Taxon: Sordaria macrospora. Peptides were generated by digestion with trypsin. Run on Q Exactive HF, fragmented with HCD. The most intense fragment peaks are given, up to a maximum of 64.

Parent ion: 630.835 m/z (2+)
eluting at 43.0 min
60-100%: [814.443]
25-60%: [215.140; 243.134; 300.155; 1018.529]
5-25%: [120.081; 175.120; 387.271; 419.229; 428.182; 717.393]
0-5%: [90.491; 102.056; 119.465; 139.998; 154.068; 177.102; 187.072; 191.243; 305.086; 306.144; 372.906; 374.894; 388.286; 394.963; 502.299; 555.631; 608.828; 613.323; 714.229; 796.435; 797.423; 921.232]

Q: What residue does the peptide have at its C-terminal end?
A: It is arginine (R).

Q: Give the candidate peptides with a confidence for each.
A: LEGFPSQDVLR
Assignment confidence: 0.99
Other possibilities: none found

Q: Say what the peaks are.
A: {"175.12": "y1", "387.27": "y3", "502.30": "y4", "717.39": "y6", "814.44": "y7", "1018.53": "y9", "243.13": "b2", "300.16": "b3", "796.44": "y7-H2O", "797.42": "y7-NH3", "215.14": "a2", "187.07": "internal EG", "102.06": "Imm-E", "120.08": "Imm-F"}

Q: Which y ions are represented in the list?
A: y1, y3, y4, y6, y7 and y9.